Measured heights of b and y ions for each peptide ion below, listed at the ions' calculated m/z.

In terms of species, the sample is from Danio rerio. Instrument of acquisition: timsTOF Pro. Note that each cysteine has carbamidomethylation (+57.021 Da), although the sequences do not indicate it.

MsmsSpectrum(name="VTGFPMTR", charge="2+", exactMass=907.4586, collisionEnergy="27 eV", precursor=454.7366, mzs=[258.145, 276.167, 407.207, 504.260, 651.328, 708.350, 809.397], intensities=[300, 325, 443, 999, 138, 900, 472], label=["b3", "y2", "y3", "y4", "y5", "y6", "y7"])

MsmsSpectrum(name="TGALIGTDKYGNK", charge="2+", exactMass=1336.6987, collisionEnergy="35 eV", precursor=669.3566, mzs=[230.114, 318.177, 343.198, 456.282, 481.241, 513.303, 609.336, 724.362, 825.410, 882.432, 995.516, 1179.637], intensities=[459, 521, 999, 364, 126, 283, 126, 189, 57, 289, 157, 63], label=["b3", "y3", "b4", "b5", "y4", "b6", "y5", "y6", "y7", "y8", "y9", "y11"])

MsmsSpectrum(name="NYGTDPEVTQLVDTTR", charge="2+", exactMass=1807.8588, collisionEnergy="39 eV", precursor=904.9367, mzs=[276.167, 278.114, 335.135, 377.214, 436.183, 492.241, 551.210, 591.310, 704.394, 777.305, 832.452, 933.500, 1032.568, 1161.611, 1258.664, 1317.632], intensities=[645, 847, 405, 619, 240, 417, 367, 999, 683, 291, 860, 316, 114, 266, 126, 114], label=["y2", "b2", "b3", "y3", "b4", "y4", "b5", "y5", "y6", "b7", "y7", "y8", "y9", "y10", "y11", "b12"])

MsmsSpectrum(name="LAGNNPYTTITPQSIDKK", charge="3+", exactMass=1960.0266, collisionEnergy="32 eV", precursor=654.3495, mzs=[242.150, 275.208, 356.193, 359.708, 390.235, 408.235, 458.759, 470.236, 503.319, 565.824, 567.289, 590.351, 718.409, 730.352, 746.406, 803.428, 815.462, 831.400, 888.960, 916.510, 924.479, 932.447, 1045.531, 1130.642, 1146.579, 1231.689], intensities=[455, 294, 154, 404, 176, 999, 287, 521, 397, 382, 95, 338, 95, 242, 404, 169, 294, 147, 433, 184, 742, 176, 294, 66, 162, 191], label=["b3", "y2", "b4", "y6(2+)", "y3", "y7(2+)", "y8(2+)", "b5", "y4", "y10(2+)", "b6", "y5", "y6", "b7", "y13(2+)", "y14(2+)", "y7", "b8", "y16(2+)", "y8", "y17(2+)", "b9", "b10", "y10", "b11", "y11"])